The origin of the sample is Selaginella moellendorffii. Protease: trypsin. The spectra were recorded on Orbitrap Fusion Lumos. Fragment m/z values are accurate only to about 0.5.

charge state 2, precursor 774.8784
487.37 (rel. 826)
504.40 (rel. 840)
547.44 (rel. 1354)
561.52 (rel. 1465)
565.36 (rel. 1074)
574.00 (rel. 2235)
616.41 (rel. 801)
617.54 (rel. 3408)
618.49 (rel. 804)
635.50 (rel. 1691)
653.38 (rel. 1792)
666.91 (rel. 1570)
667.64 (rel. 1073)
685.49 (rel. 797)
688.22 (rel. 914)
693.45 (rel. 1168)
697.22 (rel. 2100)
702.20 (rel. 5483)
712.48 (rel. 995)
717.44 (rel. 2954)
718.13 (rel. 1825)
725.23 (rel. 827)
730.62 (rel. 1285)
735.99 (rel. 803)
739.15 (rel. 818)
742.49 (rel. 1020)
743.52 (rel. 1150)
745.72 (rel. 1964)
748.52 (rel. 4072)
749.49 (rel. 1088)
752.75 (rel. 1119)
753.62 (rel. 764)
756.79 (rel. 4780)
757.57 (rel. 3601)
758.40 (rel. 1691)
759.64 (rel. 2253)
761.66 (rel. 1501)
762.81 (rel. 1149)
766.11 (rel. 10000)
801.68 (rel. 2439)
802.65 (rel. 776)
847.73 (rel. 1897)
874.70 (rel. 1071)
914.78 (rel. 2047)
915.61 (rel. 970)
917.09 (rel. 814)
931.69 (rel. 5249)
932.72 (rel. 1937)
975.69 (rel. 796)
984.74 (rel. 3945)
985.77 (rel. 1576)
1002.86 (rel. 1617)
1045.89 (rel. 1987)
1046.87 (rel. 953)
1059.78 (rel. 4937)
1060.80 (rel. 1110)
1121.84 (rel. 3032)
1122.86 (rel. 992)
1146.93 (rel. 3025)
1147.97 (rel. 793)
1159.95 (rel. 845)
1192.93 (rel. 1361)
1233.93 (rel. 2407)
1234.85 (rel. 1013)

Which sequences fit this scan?
DTVSSGAGEEEALKR [0.99]

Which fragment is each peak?
547.44  b6
574.00  y11(2+)
617.54  y12(2+)
745.72  y6
766.11  p-18(2+)
874.70  y7
931.69  y8
932.72  y8+i
1002.86  y9
1059.78  y10
1060.80  y10+i
1146.93  y11
1147.97  y11+i
1233.93  y12
1234.85  y12+i

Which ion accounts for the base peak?
m/z 766.11 is assigned as p-18(2+), that is, the whole peptide after loss of water.